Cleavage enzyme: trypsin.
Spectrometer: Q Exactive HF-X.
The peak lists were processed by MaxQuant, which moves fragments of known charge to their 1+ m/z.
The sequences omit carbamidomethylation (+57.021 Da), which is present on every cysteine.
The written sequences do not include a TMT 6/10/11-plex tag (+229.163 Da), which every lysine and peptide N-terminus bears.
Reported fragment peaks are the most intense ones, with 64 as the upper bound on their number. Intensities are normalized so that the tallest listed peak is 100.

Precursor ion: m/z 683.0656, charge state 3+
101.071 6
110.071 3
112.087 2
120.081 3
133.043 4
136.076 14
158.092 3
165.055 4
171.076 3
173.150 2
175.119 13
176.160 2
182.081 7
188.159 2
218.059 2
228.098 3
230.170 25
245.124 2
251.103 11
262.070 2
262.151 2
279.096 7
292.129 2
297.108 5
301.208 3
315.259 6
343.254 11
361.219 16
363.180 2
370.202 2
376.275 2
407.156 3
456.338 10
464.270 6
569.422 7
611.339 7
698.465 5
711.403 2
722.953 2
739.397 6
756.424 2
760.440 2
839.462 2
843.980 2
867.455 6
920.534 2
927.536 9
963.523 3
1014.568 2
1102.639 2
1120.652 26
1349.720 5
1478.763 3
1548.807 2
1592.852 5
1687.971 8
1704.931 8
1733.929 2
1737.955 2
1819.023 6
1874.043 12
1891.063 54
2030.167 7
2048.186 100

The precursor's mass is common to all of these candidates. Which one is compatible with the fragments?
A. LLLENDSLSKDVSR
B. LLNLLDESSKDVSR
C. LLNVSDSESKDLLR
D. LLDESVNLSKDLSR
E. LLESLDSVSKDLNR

A
The number of matched b and y ions is 15 for A, 9 for B, 5 for C, 5 for D and 4 for E.

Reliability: 0.99
Labelled peaks: {"immonium R-NH3": 112.087, "y1-NH3": 158.092, "y1": 175.119, "intact tag": 230.170, "y2-NH3": 245.124, "y2": 262.151, "a1": 315.259, "b1": 343.254, "y3": 361.219, "b2": 456.338, "b3": 569.422, "b4": 698.465, "b11^2+": 843.980, "y6": 920.534, "b6": 927.536, "b7": 1014.568, "y8-H2O": 1102.639, "y8": 1120.652, "y10": 1349.720, "y11": 1478.763, "y13": 1704.931}